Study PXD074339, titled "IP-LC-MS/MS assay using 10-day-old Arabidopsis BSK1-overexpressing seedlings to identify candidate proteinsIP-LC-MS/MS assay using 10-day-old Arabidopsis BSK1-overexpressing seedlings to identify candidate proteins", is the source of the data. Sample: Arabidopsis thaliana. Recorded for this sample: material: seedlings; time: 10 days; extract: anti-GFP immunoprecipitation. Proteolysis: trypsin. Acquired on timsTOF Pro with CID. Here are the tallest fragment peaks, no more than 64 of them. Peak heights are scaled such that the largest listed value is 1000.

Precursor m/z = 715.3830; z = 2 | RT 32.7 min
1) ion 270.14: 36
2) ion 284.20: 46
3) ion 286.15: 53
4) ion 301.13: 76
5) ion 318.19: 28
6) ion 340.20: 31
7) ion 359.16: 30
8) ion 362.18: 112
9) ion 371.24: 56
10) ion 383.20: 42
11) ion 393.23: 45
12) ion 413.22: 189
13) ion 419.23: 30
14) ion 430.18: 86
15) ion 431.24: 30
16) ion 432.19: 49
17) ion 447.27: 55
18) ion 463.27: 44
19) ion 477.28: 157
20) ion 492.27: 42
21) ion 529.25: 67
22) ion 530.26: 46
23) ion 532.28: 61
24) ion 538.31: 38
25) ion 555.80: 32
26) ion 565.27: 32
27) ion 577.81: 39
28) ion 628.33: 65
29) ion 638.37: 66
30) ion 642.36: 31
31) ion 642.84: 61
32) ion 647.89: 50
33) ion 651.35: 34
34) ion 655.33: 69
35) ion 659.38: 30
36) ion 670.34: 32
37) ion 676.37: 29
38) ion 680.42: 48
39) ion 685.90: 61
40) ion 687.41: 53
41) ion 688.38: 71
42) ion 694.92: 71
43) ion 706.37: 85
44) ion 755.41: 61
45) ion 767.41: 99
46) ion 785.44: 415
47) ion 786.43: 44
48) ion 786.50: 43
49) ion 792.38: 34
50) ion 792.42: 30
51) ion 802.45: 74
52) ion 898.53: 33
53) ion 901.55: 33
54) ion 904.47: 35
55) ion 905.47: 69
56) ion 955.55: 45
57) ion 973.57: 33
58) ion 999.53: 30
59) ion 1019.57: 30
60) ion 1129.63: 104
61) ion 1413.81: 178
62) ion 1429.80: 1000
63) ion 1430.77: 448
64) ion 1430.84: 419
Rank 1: HYEVVYLIHEK
Estimated probability: 90%
Next best: nothing close
Mods: none
Calculated mass: 1428.7402 Da
Intensity explained: 22%
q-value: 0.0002
Peak annotations: 301.13 b2, 413.22 y3, 430.18 b3, 529.25 b4, 577.81 b9(2+), 628.33 b5, 706.37 precursor-18(2+), 785.44 y6-17, 802.45 y6, 904.47 b7, 999.53 b8-18, 1129.63 y9